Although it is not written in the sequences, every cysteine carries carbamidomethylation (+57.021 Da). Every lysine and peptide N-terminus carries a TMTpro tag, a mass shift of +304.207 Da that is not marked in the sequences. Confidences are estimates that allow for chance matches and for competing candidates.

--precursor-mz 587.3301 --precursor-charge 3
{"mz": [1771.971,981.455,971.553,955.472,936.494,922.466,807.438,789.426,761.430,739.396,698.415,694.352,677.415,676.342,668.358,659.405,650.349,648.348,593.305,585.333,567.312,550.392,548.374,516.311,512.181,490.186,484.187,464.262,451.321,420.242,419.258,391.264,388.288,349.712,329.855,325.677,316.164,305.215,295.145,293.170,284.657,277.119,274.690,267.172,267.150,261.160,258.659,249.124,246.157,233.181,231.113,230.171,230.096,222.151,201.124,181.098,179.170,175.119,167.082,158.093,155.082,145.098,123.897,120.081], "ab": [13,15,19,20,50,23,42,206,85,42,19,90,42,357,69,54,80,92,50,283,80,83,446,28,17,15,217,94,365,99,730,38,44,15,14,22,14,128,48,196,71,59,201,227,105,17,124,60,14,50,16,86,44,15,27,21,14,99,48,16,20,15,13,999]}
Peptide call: NPCIFFEPK, confident
Modifications: only the fixed ones
Molecular formula: C70[13C]14H128N14[15N]4O20S
Calculated monoisotopic mass: 1758.9624 Da
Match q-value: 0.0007
Protein match: 2-oxoisovalerate dehydrogenase subunit beta, mitochondrial (Bckdhb, P35738)
Position in protein: 231-239
Precursor neutral mass: 1758.968 Da
Peak assignments: imm F = 120.081; b1 = 419.258; y2 = 548.374; y1 = 451.321; b3 = 676.342; b4 = 789.426; y2++ = 274.690; intact tag = 305.215; FF-CO internal = 267.150; a3 = 648.348; a4 = 761.430; FE-CO internal = 249.124; FE internal = 277.119; y3-H2O = 659.405; b5 = 936.494; FF internal = 295.145; y3 = 677.415; a1 = 391.264; b2 = 516.311; y5 = 971.553; IF internal = 261.160
Probably mixed in: DFTATDLTEFAAR (3+, m/z 587.97): y1 = 175.119; y2 = 246.157; y4 = 464.262; b2 = 567.312; y5 = 593.305; b3 = 668.358; y6 = 694.352; b4 = 739.396; y7 = 807.438; y8 = 922.466; b6 = 955.472

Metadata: Taxon: Rattus norvegicus. The sample: material: whole brain. Enzyme used for proteolysis: trypsin. The instrument in this experiment was Orbitrap Fusion; ions were fragmented by HCD.